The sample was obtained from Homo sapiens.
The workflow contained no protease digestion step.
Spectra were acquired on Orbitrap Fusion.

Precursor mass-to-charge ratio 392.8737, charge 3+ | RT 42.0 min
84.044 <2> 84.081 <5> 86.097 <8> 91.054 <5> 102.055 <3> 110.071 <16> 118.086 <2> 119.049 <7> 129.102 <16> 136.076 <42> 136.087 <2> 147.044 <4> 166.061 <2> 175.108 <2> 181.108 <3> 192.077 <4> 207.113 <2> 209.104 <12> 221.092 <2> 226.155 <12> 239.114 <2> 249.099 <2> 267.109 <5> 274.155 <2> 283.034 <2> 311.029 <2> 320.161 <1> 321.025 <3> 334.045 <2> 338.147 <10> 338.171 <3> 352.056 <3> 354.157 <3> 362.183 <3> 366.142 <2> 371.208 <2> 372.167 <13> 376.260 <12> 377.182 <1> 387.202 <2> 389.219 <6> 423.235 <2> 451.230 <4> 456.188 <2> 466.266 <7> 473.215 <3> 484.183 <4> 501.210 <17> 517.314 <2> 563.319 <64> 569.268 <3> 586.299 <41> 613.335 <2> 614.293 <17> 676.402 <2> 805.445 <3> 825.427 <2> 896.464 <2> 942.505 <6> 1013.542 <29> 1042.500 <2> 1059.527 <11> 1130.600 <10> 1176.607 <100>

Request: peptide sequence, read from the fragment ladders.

The precursor at m/z 392.8737, charge 3+, has a neutral mass of 1175.599 Da.

y-ion ladder, read starting at the C-terminus, from H2O plus a proton (19.018):
y1 118.086: +99.068 = V
y2 175.108: +57.022 = G
y3 338.171: +163.063 = Y
y4 466.266: +128.095 = K
y5 563.319: +97.053 = P
y6 676.402: +113.083 = L/I
y7 805.445: +129.043 = E
y8 942.505: +137.060 = H
y9 1013.542: +71.037 = A
MH+ - last y ion: 163.06 = Y

In the b series, reading runs from the N-terminus and begins at a proton (1.007):
b? 372.167: +371.160 = an open gap
b? 501.210: +129.043 = E
b? 614.293: +113.083 = L/I
b? 1059.527: +445.234 = an open gap
From the final b ion to the whole peptide (MH+ minus water): 99.07 = V

Matched to YAHELPKYGV, 1175.598 Da calc. The ladders do not distinguish L from I.

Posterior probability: 99%
Annotated peaks: 118.086 is y1, 175.108 is y2, 338.171 is y3, 466.266 is y4, 563.319 is y5, 676.402 is y6, 805.445 is y7, 942.505 is y8, 1013.542 is y9, 372.167 is b3, 501.210 is b4, 614.293 is b5, 1059.527 is b9, 320.161 is y3-H2O, 354.157 is b3-H2O, 1042.500 is b9-NH3, 207.113 is a2, 473.215 is a4, 586.299 is a5, 387.202 is parent-NH3+++, 1176.607 is parent, 181.108 is internal AH-CO, 209.104 is internal AH, 221.092 is internal YG, 226.155 is internal PK, 239.114 is internal HE-CO, 249.099 is internal HE-H2O, 267.109 is internal HE, 338.147 is internal AHE, 389.219 is internal PKY, 451.230 is internal AHEL, 84.044 is immonium E-H2O, 84.081 is immonium K-NH3, 86.097 is immonium L/I, 102.055 is immonium E, 110.071 is immonium H, 136.076 is immonium Y